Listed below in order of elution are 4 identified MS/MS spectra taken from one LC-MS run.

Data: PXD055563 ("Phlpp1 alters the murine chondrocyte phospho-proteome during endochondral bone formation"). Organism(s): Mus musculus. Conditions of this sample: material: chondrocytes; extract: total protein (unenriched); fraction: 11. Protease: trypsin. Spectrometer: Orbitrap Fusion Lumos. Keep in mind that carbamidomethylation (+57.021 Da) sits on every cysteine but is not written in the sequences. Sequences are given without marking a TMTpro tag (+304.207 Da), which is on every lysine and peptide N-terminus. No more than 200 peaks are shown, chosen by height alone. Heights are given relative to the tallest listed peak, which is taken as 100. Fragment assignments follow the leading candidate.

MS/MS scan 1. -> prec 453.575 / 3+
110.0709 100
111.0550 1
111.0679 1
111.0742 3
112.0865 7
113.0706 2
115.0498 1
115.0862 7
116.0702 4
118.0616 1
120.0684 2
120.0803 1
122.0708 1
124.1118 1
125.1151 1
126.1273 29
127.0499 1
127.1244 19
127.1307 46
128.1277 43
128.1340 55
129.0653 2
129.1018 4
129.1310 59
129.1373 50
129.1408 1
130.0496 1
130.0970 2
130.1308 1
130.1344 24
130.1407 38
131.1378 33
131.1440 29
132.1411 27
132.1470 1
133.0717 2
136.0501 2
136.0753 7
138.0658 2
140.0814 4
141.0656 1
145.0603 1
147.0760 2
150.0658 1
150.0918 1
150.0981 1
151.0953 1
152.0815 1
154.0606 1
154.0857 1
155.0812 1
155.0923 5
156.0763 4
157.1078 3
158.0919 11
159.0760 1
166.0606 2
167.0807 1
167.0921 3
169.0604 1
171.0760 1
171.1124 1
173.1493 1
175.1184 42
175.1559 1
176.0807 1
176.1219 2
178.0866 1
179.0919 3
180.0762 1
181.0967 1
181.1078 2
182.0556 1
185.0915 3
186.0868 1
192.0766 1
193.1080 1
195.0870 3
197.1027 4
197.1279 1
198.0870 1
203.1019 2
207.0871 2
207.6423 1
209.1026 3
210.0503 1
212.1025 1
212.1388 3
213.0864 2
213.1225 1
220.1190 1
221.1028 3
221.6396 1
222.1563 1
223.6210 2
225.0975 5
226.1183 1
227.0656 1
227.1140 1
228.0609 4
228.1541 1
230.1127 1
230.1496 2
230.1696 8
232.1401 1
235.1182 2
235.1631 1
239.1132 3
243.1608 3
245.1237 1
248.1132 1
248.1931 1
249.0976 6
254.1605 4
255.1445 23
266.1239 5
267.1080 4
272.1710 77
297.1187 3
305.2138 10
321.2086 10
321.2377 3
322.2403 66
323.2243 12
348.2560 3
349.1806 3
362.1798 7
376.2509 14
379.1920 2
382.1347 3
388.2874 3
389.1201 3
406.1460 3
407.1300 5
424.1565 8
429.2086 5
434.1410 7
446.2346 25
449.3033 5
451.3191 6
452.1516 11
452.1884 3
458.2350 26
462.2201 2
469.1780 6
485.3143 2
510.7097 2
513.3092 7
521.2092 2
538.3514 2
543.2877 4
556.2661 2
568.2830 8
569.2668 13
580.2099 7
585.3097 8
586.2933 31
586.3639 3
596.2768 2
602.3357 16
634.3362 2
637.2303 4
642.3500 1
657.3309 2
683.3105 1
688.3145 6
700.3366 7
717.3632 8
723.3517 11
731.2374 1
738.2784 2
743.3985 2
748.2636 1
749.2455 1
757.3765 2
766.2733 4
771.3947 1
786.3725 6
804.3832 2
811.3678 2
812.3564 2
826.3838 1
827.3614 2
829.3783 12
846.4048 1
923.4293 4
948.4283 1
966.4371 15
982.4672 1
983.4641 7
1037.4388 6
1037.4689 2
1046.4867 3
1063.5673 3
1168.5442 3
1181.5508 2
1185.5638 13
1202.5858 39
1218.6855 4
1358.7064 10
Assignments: {"175.1184": "y1 +R", "349.1806": "y3 +SS", "446.2346": "y4 +P", "223.6210": "y4++", "602.3357": "y5 +R", "717.3632": "y6 +D", "846.4048": "y7 +E", "983.4641": "y8 +H", "376.2509": "b1 +A", "513.3092": "b2 +H", "642.3500": "b3 +E", "757.3765": "b4 +D", "379.1920": "b4++", "157.1078": "y1-H2O", "158.0919": "y1-NH3", "245.1237": "y2-NH3", "429.2086": "y4-NH3", "585.3097": "y5-NH3", "700.3366": "y6-NH3", "829.3783": "y7-NH3", "966.4371": "y8-NH3", "348.2560": "a1", "485.3143": "a2", "1358.7064": "parent", "382.1347": "int(HED)", "110.0709": "Imm-H", "112.0865": "Imm-R-NH3", "305.2138": "whole tag", "126.1273": "tag reporter", "127.1244": "tag reporter", "127.1307": "tag reporter", "128.1277": "tag reporter", "128.1340": "tag reporter", "129.1310": "tag reporter", "129.1373": "tag reporter", "129.1408": "tag reporter", "130.1308": "tag reporter", "130.1344": "tag reporter", "130.1407": "tag reporter", "131.1378": "tag reporter", "131.1440": "tag reporter", "132.1411": "tag reporter", "132.1470": "tag reporter", "111.0742": "Imm-H iso1", "176.1219": "y1 iso1"}
Peptide matches:
1. AHEDRPSSR	99%
Modified residues: only the fixed ones
Calculated mass: 1357.7023 Da
Bond coverage: 7 of 8

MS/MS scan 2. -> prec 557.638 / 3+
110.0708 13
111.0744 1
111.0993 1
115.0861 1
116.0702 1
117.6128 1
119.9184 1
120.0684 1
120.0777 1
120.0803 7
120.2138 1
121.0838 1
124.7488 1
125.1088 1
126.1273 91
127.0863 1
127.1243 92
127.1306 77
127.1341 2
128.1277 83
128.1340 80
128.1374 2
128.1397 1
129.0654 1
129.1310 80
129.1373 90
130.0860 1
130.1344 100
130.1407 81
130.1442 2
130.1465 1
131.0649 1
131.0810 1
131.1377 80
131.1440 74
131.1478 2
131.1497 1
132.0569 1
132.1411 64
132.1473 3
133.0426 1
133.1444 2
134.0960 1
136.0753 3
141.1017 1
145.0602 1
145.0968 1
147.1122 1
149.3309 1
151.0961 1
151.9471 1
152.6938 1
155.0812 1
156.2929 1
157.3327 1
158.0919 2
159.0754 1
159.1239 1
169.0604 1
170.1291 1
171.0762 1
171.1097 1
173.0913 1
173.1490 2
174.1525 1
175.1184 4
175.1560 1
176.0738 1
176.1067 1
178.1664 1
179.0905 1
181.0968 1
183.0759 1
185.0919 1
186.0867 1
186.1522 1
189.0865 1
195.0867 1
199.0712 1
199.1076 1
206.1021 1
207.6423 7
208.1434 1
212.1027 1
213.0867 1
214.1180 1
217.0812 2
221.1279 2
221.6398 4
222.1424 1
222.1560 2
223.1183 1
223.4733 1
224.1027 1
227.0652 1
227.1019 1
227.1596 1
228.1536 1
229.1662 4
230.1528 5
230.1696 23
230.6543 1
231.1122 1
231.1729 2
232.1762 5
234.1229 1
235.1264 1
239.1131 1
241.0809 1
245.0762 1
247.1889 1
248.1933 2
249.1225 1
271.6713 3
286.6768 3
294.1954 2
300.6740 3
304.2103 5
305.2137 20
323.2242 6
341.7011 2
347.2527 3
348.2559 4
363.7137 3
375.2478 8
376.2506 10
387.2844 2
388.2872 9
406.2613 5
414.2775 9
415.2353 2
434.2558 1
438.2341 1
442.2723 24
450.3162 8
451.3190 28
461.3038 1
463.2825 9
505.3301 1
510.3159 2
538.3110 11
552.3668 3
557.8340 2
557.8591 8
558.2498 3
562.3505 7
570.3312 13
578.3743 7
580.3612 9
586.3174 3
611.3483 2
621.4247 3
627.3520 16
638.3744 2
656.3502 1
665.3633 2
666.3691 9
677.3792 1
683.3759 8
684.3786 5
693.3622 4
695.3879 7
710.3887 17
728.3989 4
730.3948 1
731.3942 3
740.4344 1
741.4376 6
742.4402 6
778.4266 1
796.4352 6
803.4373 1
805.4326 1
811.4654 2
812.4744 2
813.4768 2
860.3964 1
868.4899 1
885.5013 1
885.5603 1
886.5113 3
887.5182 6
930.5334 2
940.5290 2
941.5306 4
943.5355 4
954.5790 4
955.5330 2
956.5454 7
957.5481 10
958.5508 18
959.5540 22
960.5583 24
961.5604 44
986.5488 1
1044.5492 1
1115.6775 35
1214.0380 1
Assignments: {"451.3190": "y1 +K", "580.3612": "y2 +E", "695.3879": "y3 +D", "796.4352": "y4 +T", "1044.5492": "y6 +TF", "442.2723": "b1 +H", "221.6398": "b1++", "570.3312": "b2 +Q", "627.3520": "b3 +G", "728.3989": "b4 +T", "438.2341": "b5++ +F", "562.3505": "y2-H2O", "677.3792": "y3-H2O", "778.4266": "y4-H2O", "710.3887": "b4-H2O", "414.2775": "a1", "110.0708": "Imm-H", "120.0803": "Imm-F", "305.2137": "whole tag", "126.1273": "tag reporter", "127.1243": "tag reporter", "127.1306": "tag reporter", "127.1341": "tag reporter", "128.1277": "tag reporter", "128.1340": "tag reporter", "128.1374": "tag reporter", "128.1397": "tag reporter", "129.1310": "tag reporter", "129.1373": "tag reporter", "130.1344": "tag reporter", "130.1407": "tag reporter", "130.1442": "tag reporter", "130.1465": "tag reporter", "131.1377": "tag reporter", "131.1440": "tag reporter", "131.1478": "tag reporter", "131.1497": "tag reporter", "132.1411": "tag reporter", "132.1473": "tag reporter", "133.1444": "tag reporter", "111.0744": "Imm-H iso1", "121.0838": "Imm-F iso1", "222.1424": "b1++ iso1"}
Peptide matches:
1. HQGTFTDEK	99%
Modified residues: only the fixed ones
Calculated mass: 1669.8921 Da
Bond coverage: 8 of 8

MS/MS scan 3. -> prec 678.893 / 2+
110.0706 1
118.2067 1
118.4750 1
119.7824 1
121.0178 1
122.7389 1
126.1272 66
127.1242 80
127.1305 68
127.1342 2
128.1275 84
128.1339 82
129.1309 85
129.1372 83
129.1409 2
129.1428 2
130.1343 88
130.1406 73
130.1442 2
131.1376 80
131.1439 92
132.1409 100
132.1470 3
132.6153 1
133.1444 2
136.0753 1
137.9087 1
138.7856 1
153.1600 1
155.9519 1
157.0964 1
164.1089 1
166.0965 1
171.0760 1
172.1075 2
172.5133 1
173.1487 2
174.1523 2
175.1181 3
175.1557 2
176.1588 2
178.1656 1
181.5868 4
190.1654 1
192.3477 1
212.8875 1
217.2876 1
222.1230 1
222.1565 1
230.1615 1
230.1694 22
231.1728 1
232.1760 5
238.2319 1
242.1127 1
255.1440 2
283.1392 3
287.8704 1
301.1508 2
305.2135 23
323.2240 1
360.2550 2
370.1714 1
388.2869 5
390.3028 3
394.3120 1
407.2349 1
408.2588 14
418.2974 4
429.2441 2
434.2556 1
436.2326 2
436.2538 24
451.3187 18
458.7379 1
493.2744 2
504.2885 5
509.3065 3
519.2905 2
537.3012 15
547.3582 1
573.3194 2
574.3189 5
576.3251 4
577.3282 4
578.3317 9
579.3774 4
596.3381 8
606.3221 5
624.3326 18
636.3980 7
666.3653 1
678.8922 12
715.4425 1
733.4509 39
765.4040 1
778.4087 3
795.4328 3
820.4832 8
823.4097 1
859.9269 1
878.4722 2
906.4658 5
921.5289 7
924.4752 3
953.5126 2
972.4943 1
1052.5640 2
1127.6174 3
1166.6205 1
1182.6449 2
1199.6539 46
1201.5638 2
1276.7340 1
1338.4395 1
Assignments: {"451.3187": "y1 +K", "579.3774": "y2 +Q", "636.3980": "y3 +G", "733.4509": "y4 +P", "820.4832": "y5 +S", "921.5289": "y6 +T", "436.2538": "b1 +M", "537.3012": "b2 +T", "624.3326": "b3 +S", "778.4087": "b5 +PG", "906.4658": "b6 +Q", "715.4425": "y4-H2O", "519.2905": "b2-H2O", "606.3221": "b3-H2O", "408.2588": "a1", "509.3065": "a2", "596.3381": "a3", "878.4722": "a6", "678.8922": "parent++", "242.1127": "int(SPG)", "283.1392": "int(PGQ)", "370.1714": "int(SPGQ)", "305.2135": "whole tag", "126.1272": "tag reporter", "127.1242": "tag reporter", "127.1305": "tag reporter", "127.1342": "tag reporter", "128.1275": "tag reporter", "128.1339": "tag reporter", "129.1309": "tag reporter", "129.1372": "tag reporter", "129.1409": "tag reporter", "129.1428": "tag reporter", "130.1343": "tag reporter", "130.1406": "tag reporter", "130.1442": "tag reporter", "131.1376": "tag reporter", "131.1439": "tag reporter", "132.1409": "tag reporter", "132.1470": "tag reporter", "133.1444": "tag reporter"}
Peptide matches:
1. MTSPGQK	99%
Modified residues: only the fixed ones
Calculated mass: 1355.7728 Da
Bond coverage: 6 of 6

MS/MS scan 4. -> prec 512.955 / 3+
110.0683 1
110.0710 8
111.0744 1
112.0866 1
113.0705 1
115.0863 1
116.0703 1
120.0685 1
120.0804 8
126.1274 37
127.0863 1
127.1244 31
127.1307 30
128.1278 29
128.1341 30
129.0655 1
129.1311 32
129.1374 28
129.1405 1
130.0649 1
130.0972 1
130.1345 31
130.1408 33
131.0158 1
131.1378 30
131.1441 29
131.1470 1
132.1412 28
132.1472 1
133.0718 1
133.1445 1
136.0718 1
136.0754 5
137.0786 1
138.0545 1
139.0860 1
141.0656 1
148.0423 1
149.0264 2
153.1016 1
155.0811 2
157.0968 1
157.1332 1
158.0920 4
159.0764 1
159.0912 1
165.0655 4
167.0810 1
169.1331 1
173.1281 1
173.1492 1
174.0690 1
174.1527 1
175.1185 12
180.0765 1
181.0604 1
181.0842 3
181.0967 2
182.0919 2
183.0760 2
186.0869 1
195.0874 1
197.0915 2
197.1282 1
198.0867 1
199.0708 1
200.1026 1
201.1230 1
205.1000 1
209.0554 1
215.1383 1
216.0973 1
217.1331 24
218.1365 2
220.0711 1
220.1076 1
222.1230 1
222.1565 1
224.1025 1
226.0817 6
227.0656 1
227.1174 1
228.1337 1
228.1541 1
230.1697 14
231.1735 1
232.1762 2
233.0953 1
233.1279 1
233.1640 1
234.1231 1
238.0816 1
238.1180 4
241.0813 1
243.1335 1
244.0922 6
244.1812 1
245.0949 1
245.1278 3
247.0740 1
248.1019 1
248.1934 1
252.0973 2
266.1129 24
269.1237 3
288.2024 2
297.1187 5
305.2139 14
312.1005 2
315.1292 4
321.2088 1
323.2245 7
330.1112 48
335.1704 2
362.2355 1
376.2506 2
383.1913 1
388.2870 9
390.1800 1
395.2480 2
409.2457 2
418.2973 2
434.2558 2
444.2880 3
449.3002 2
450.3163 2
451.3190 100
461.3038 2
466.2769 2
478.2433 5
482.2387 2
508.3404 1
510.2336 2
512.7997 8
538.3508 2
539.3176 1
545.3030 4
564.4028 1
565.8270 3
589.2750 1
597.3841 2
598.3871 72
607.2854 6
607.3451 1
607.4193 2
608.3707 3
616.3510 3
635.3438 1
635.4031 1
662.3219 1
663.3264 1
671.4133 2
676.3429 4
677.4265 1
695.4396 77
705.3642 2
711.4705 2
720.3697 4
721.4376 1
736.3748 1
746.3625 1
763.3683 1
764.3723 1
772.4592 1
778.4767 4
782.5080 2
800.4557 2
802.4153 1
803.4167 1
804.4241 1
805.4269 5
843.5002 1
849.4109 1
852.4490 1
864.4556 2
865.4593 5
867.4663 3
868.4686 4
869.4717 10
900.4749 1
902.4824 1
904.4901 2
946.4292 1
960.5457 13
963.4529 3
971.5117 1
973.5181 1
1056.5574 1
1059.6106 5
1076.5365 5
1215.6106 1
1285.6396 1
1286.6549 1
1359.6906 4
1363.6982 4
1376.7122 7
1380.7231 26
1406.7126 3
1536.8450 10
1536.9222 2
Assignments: {"175.1185": "y1 +R", "478.2433": "y4 +ATM", "607.2854": "y5 +E", "720.3697": "y6 +I", "849.4109": "y7 +E", "963.4529": "y8 +N", "1076.5365": "y9 +L", "409.2457": "b4++", "1059.6106": "b6 +IE", "565.8270": "b7++ +A", "616.3510": "b8++ +T", "158.0920": "y1-NH3", "390.1800": "y3-NH3", "589.2750": "y5-H2O", "946.4292": "y8-NH3", "671.4133": "b3-NH3", "800.4557": "b4-NH3", "607.3451": "b8-H2O++", "1536.8450": "parent", "112.0866": "Imm-R-NH3", "305.2139": "whole tag", "126.1274": "tag reporter", "127.1244": "tag reporter", "127.1307": "tag reporter", "128.1278": "tag reporter", "128.1341": "tag reporter", "129.1311": "tag reporter", "129.1374": "tag reporter", "129.1405": "tag reporter", "130.1345": "tag reporter", "130.1408": "tag reporter", "131.1378": "tag reporter", "131.1441": "tag reporter", "131.1470": "tag reporter", "132.1412": "tag reporter", "132.1472": "tag reporter", "133.1445": "tag reporter"}
Peptide matches:
1. RLNEIEATMR	90%
Modified residues: only the fixed ones
Calculated mass: 1535.8415 Da
Bond coverage: 9 of 9